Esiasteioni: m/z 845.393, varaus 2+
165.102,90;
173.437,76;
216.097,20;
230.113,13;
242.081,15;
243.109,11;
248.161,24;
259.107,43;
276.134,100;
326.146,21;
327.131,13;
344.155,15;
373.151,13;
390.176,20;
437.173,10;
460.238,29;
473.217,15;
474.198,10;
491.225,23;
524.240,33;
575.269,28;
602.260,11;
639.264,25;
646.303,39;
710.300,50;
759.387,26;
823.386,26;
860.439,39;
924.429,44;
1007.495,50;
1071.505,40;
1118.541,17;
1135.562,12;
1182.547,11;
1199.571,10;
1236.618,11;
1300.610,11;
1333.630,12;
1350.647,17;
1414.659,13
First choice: FQNTQFTIADM(+15.99)ETK
ID confidence: 99%
PTMs: oxidation on M11; Molecular formula: C73H112N18O26S; Matched intensity: 74%; Bond coverage: 10 of 13; Protein match: Acyl-CoA dehydrogenase, short-chain specific (acdB, Q188I5); Order not fixed by the main ion series: F1-Q2, M11-E12, T13-K14
Fragment ions: int(NT) 216.097 | int(TQ) 230.113 | int(QN) 243.109 | y2 248.161 | b2-NH3 259.107 | b2 276.134 | int(QNT-H2O) 326.146 | int(QNT) 344.155 | b3-NH3 373.151 | b3 390.176 | y4-CH4SO 460.238 | b4-H2O 473.217 | b4-NH3 474.198 | b4 491.225 | y4 524.240 | y5-CH4SO 575.269 | b5-NH3 602.260 | y5 639.264 | y6-CH4SO 646.303 | y6 710.300 | y7-CH4SO 759.387 | y7 823.386 | y8-CH4SO 860.439 | y8 924.429 | y9 1071.505 | y10-CH4SO 1135.562 | y10-NH3 1182.547 | y10 1199.571 | y11-CH4SO 1236.618 | y11 1300.610 | y12-CH4SO 1350.647 | y12 1414.659

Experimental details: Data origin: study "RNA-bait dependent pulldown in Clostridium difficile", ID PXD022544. Biological source: Clostridioides difficile 630. Sample conditions: strain: 630; material: cell lysate; extract: RNA-bait pull-down eluate (streptavidin beads). The peptides come from proteins digested with trypsin. For these measurements the instrument was Orbitrap Fusion and fragmentation was done by HCD.